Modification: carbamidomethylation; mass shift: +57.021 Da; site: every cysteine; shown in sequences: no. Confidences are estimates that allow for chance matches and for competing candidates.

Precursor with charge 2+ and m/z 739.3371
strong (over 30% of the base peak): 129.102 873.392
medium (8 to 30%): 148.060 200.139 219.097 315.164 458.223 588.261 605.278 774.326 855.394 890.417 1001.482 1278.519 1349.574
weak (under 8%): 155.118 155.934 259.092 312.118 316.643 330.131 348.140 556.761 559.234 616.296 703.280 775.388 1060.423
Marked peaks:
148.060 → y1
219.097 → y2
348.140 → y3
605.278 → y5
775.388 → y7
890.417 → y8
1278.519 → y12
1349.574 → y13
200.139 → b2
315.164 → b3
588.261 → b6
703.280 → b7
774.326 → b8
873.392 → b9
1001.482 → b10
330.131 → y3-H2O
855.394 → b9-H2O
556.761 → b11-H2O²⁺
259.092 → internal-EE
458.223 → internal-KEEA
First choice: KADSADDAVKEEAE - 99%
Modifications: none
Explained intensity: 68%
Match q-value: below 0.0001
Observed mass: 1476.660 Da
Order taken from the database: S4-D6

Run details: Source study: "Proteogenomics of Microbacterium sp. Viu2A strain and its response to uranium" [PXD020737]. The sample under study is from Microbacterium sp. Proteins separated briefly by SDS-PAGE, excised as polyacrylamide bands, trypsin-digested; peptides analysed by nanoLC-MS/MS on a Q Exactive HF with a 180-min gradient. Sample conditions: strain: Viu2A. The proteins underwent trypsin digestion. MS used: Q Exactive HF.